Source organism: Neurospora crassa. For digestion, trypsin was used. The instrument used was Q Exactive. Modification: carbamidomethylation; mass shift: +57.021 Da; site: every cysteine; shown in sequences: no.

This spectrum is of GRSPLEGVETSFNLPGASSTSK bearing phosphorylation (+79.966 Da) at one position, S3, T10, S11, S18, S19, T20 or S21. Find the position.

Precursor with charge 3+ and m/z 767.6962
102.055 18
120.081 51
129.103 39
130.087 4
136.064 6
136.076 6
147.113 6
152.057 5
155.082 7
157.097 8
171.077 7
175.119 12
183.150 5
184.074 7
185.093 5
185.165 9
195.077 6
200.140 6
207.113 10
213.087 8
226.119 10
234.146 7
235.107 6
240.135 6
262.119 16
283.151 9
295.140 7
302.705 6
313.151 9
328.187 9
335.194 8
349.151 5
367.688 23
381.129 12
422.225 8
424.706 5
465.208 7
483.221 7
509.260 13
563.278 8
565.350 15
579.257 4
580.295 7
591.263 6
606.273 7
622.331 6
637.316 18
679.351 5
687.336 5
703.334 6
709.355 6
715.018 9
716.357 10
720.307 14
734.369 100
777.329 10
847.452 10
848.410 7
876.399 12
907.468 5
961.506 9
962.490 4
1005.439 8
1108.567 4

Compatible with b3 at 381.129, b6 at 720.307 and b8 at 876.399: S3. Not compatible: T10. b3 at 381.129, b6 at 720.307 and b8 at 876.399 can be explained by S3 but not by S11. S3 accounts for y8++ at 367.688, y7 at 637.316 and y8 at 734.369, which S18 cannot do. So it is S3: GRS(+79.97)PLEGVETSFNLPGASSTSK.

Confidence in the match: almost certain, 99%
Assignments: 102.055 [immonium E]; 120.081 [immonium F]; 129.103 [y1-H2O]; 130.087 [y1-NH3]; 147.113 [y1]; 155.082 [int(PG)]; 157.097 [int(GV)]; 207.113 [int(SF-CO)]; 226.119 [int(PGA)]; 234.146 [y2]; 235.107 [int(SF)]; 262.119 [int(FN)]; 283.151 [b3-H3PO4]; 313.151 [int(PGAS)]; 335.194 [y3]; 349.151 [int(SFN)]; 367.688 [y8++]; 381.129 [b3]; 422.225 [y4]; 509.260 [y5]; 580.295 [y6]; 591.263 [b5]; 622.331 [b6-H3PO4]; 637.316 [y7]; 679.351 [b7-H3PO4]; 716.357 [y8-H2O]; 720.307 [b6]; 734.369 [y8]; 777.329 [b7]; 847.452 [y9]; 876.399 [b8]; 907.468 [b9-H3PO4]; 961.506 [y10]; 1005.439 [b9]; 1108.567 [y11]